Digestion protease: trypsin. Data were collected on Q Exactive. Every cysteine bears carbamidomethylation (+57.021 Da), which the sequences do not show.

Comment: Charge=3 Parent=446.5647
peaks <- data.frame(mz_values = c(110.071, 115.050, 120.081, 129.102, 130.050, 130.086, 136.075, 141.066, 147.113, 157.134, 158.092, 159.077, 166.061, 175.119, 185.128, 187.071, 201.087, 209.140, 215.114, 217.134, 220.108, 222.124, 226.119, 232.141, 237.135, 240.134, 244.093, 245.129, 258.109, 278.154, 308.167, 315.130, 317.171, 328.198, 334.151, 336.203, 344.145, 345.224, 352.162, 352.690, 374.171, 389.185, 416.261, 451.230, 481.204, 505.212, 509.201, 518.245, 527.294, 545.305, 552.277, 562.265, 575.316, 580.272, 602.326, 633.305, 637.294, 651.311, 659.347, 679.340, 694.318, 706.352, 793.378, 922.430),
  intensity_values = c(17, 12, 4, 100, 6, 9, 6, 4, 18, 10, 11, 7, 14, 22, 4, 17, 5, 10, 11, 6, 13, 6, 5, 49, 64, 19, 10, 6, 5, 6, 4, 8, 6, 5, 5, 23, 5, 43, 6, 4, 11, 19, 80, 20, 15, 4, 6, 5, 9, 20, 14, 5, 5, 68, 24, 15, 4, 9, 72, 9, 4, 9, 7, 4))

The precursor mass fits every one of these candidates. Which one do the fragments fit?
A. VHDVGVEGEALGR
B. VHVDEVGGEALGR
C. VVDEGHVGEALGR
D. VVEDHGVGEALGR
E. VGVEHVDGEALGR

Answer: B, VHVDEVGGEALGR.

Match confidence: firm, 99%
Assigned peaks:
175.119 y1 +R
232.141 y2 +G
345.224 y3 +L
416.261 y4 +A
545.305 y5 +E
602.326 y6 +G
659.347 y7 +G
237.135 b2 +VH
336.203 b3 +V
451.230 b4 +D
226.119 b4++
580.272 b5 +E
679.340 b6 +V
793.378 b8 +GG
922.430 b9 +E
158.092 y1-NH3
215.114 y2-NH3
328.198 y3-NH3
527.294 y5-H2O
562.265 b5-H2O
209.140 a2
552.277 a5
115.050 internal-GG
157.134 internal-AL-CO
159.077 internal-GE-CO
185.128 internal-AL
187.071 internal-GE
201.087 internal-EA
244.093 internal-GGE
258.109 internal-GEA
315.130 internal-GGEA
344.145 internal-VDE
352.162 internal-HVD
481.204 internal-HVDE
110.071 immonium H